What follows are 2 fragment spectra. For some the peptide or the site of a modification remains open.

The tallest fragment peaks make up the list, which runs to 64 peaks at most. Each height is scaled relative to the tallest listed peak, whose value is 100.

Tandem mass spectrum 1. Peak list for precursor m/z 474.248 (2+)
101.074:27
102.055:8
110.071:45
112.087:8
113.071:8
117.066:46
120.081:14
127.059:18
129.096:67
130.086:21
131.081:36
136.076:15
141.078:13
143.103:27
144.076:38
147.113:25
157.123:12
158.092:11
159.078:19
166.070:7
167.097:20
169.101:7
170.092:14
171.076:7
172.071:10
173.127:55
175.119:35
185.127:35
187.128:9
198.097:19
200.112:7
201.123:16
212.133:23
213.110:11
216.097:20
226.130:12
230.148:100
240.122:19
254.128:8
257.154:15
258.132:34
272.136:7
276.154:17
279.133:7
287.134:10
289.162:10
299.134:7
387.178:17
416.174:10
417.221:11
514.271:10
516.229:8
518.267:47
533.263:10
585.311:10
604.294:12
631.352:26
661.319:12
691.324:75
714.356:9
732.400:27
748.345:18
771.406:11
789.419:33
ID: [Carbamidomethyl]-TGTLTQNR
Assignment confidence: 0.80
Could also be: other [0.20]
Measured neutral mass: 946.481 Da
Explained peaks:
mz,ion
518.27,y4
131.08,a1
175.12,y1
789.42,y7
732.40,y6
631.35,y5
216.10,b2
159.08,b1
771.41,y7-H2O
158.09,y1-NH3
417.22,y3
289.16,y2
112.09,R-NH3 immonium
272.14,y2-NH3
299.13,b3-H2O

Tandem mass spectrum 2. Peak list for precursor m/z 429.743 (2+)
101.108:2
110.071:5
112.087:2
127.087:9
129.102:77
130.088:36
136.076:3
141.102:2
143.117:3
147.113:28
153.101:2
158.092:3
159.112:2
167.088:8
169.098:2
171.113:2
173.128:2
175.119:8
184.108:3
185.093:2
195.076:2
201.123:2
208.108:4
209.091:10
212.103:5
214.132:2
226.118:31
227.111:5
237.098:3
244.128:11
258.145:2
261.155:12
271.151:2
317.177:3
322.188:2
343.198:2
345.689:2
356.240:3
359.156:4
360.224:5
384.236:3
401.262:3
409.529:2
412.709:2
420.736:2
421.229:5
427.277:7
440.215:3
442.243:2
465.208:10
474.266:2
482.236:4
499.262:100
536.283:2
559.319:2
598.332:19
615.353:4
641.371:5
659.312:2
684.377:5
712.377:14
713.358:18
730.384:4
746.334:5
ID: [Carbamidomethyl]-RGLDVNK
Assignment confidence: 0.80
Could also be: other [0.20]
Measured neutral mass: 857.471 Da
Explained peaks:
mz,ion
499.26,b4
129.10,y1-H2O
130.09,y1-NH3
147.11,y1
598.33,b5
712.38,b6
261.16,y2
244.13,y2-NH3
684.38,a6
360.22,y3
421.23,parent-NH3++
482.24,b4-NH3
356.24,a3
384.24,b3
143.12,internal GL-CO
271.15,b2
420.74,parent-H2O++
171.11,internal GL
112.09,R-NH3 immonium
214.13,b1
343.20,y3-NH3
101.11,K immonium

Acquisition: Derived from Homo sapiens. RIPA/IP buffer lysis, anti-Flag M2 magnetic bead pull-down, 3xFlag peptide elution, reduction, alkylation, trypsin digestion, C18 desalting; LC-MS/MS on Q Exactive. The sample: strain: U2OS; material: cells; genotype: stable expression of 3xFlag-tagged C3orf33; treatment: anti-Flag affinity purification; medium: DMEM high glucose with 10% FBS; extract: anti-Flag bead eluate (3xFlag peptide competition). Digestion enzyme: trypsin. For these measurements the instrument was Q Exactive.